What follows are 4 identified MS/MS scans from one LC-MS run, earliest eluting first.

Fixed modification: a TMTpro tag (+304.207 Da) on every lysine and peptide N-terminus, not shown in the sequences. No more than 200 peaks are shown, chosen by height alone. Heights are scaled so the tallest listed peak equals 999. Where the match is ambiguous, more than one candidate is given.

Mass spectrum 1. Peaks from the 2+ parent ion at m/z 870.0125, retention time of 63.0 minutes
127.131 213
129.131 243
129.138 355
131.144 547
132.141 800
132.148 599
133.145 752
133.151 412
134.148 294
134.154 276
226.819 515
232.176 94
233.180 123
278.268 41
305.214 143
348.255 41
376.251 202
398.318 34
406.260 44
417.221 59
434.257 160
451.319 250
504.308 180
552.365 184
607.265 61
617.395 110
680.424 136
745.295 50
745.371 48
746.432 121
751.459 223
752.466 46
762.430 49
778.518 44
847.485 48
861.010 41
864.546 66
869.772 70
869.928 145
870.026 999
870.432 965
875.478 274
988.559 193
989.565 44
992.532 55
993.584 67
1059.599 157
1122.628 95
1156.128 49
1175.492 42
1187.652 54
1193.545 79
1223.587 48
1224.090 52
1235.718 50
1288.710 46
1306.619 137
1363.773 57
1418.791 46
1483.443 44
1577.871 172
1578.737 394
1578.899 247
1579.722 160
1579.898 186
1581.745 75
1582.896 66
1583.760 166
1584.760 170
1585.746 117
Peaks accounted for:
127.13: reporter ion
129.13: reporter ion
129.14: reporter ion
131.14: reporter ion
132.14: reporter ion
132.15: reporter ion
133.15: reporter ion
133.15: reporter ion
134.15: reporter ion
134.15: reporter ion
305.21: cleaved tag
348.26: a1
376.25: b1
451.32: y1
504.31: b2
552.37: y2
617.40: b3
680.42: y3
746.43: b4
751.46: y4
752.47: y4 iso1
847.49: a5
861.01: parent-H2O++
864.55: y5
875.48: b5
988.56: b6
989.57: b6 iso1
993.58: y6
1059.60: b7
1122.63: y7
1187.65: b8
1235.72: y8
1288.71: b9
1363.77: y9
Putative peptide: AQLQ[+0.9840]EIAQTK (99%)
Formula: C64[13C]14H133N15[15N]4O24; Intensity explained: 56%; Cleavages seen: 9 of 9; Residues whose order the peaks leave open: none

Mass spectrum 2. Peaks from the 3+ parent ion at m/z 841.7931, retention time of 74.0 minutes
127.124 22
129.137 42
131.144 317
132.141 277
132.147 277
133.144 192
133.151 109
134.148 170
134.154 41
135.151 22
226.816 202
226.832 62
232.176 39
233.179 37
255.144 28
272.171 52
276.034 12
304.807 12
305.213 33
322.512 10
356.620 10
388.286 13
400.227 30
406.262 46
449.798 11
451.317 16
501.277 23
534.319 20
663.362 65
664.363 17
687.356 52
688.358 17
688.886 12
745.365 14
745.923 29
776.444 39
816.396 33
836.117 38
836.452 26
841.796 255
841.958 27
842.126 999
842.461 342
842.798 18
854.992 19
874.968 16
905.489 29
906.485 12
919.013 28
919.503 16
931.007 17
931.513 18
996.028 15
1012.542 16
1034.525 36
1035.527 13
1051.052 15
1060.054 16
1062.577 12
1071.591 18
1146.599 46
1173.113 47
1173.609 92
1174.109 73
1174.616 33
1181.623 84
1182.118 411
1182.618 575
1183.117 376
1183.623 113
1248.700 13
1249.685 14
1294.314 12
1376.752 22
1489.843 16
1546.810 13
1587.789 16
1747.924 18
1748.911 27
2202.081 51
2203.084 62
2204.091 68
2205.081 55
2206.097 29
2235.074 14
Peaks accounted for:
127.12: reporter ion
129.14: reporter ion
131.14: reporter ion
132.14: reporter ion
132.15: reporter ion
133.14: reporter ion
133.15: reporter ion
134.15: reporter ion
134.15: reporter ion
135.15: reporter ion
255.14: y2-NH3
272.17: y2
305.21: cleaved tag
400.23: y3
406.26: b1
501.28: y4
534.32: b2
663.36: b3
664.36: b3 iso1
687.36: y5
688.36: y5 iso1
688.89: y8++
776.44: b4
816.40: y6
836.12: parent-NH3+++
836.45: parent-NH3+++ iso1
841.80: parent+++
905.49: b5
906.49: b5 iso1
919.01: b10++
931.01: y12++
931.51: y12++ iso1
1034.53: b6
1035.53: b6 iso1
1051.05: y14-NH3++
1062.58: b12++
1248.70: y7
1376.75: y8
1489.84: y9
1747.92: y11
Putative peptide: TQQ[+0.9840]IEELQKEWTQPR (95%)
Formula: C99[13C]14H181N25[15N]4O35; Intensity explained: 37%; Cleavages seen: 13 of 14; Residues whose order the peaks leave open: P14-R15

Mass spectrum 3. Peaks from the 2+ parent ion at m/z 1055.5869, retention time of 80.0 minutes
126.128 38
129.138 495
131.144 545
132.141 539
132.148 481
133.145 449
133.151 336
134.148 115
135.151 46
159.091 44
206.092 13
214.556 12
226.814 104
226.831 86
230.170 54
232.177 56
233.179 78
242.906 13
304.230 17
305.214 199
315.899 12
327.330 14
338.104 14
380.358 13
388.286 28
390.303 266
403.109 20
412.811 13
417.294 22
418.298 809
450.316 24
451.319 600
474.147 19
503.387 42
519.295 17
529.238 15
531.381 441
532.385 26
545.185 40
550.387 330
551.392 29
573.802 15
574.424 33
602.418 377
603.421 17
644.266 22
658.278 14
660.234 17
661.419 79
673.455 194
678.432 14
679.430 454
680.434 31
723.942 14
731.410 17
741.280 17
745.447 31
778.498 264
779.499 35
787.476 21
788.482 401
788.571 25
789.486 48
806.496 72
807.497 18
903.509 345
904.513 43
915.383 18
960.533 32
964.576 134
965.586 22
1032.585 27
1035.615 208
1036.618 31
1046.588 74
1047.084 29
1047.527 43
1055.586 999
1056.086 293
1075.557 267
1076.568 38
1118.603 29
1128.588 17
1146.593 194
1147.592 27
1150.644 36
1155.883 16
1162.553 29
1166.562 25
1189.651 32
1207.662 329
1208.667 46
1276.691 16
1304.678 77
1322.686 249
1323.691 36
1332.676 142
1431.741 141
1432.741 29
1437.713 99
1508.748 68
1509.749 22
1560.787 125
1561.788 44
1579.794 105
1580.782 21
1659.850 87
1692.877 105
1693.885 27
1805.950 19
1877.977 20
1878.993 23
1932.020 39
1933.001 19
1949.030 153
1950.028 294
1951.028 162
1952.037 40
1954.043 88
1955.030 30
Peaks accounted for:
126.13: reporter ion
129.14: reporter ion
131.14: reporter ion
132.14: reporter ion
132.15: reporter ion
133.15: reporter ion
133.15: reporter ion
134.15: reporter ion
135.15: reporter ion
159.09: imm W
305.21: cleaved tag
390.30: a1
403.11: internal-DN[+0.9840]GD
418.30: b1
451.32: y1
503.39: a2
531.38: b2
532.39: b2 iso1
550.39: y2
551.39: y2 iso1
574.42: a3
602.42: b3
603.42: b3 iso1
661.42: y3-H2O
673.46: b4
679.43: y3
680.43: y3 iso1
778.50: y4
779.50: y4 iso1
788.48: b5
789.49: b5 iso1
903.51: b6
904.51: b6 iso1
960.53: b7
964.58: y5
965.59: y5 iso1
1035.62: y6
1036.62: y6 iso1
1046.59: parent-H2O++
1047.08: parent-H2O++ iso1
1055.59: parent++
1056.09: parent++ iso1
1075.56: b8
1076.57: b8 iso1
1118.60: a9
1128.59: b9-H2O
1146.59: b9
1147.59: b9 iso1
1150.64: y7
1189.65: y8-H2O
1207.66: y8
1208.67: y8 iso1
1304.68: y9-H2O
1322.69: y9
1323.69: y9 iso1
1332.68: b10
1431.74: b11
1432.74: b11 iso1
1437.71: y10
1508.75: y11
1509.75: y11 iso1
1560.79: b12
1561.79: b12 iso1
1579.79: y12
1659.85: b13
1692.88: y13
1693.89: y13 iso1
Putative peptide: IIAADN[+0.9840]GDAWVEVK (99%)
Formula: C83[13C]14H154N18[15N]4O29; Intensity explained: 86%; Cleavages seen: 13 of 13; Residues whose order the peaks leave open: none

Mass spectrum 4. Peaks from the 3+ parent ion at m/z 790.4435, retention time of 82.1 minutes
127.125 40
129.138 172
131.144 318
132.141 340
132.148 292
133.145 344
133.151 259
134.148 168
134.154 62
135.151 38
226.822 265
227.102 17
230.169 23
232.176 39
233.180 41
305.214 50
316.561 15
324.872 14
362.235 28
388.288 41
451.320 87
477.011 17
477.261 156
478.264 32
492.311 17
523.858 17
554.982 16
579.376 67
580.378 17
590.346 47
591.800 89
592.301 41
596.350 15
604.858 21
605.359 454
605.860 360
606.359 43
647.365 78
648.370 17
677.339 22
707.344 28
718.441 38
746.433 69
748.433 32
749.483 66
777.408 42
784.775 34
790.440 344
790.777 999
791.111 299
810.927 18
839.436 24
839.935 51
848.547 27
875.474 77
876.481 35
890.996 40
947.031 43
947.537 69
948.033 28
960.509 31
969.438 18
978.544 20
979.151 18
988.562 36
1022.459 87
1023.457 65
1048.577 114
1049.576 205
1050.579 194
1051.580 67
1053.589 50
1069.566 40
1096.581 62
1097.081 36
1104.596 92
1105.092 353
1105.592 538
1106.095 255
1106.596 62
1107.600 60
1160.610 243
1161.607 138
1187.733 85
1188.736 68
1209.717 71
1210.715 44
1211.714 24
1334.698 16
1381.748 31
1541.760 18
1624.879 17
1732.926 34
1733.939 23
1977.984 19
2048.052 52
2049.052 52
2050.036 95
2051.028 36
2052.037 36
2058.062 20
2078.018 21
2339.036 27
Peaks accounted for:
127.13: reporter ion
129.14: reporter ion
131.14: reporter ion
132.14: reporter ion
132.15: reporter ion
133.15: reporter ion
133.15: reporter ion
134.15: reporter ion
134.15: reporter ion
135.15: reporter ion
305.21: cleaved tag
362.24: b1
451.32: y1
477.26: b2
478.26: b2 iso1
579.38: y2
580.38: y2 iso1
590.35: b3
596.35: y8-H2O++
605.36: y8++
605.86: y8++ iso1
606.36: y8++ iso2
647.37: b4
648.37: b4 iso1
718.44: a5
746.43: b5
749.48: y4
784.78: parent-NH3+++
790.44: parent+++
848.55: y5
875.47: b6
876.48: b6 iso1
947.03: y15++
947.54: y15++ iso1
948.03: y15++ iso2
988.56: b7
1160.61: b9
1161.61: b9 iso1
1209.72: y8
1210.72: y8 iso1
1211.71: y8 iso2
1381.75: y10
Putative peptide: GDLGVEIGDPELVGIQK plus a sodium ion in place of a proton (+21.982 Da), site not determined (90%)

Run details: Digestion enzyme: trypsin. These spectra were measured on Orbitrap Fusion Lumos.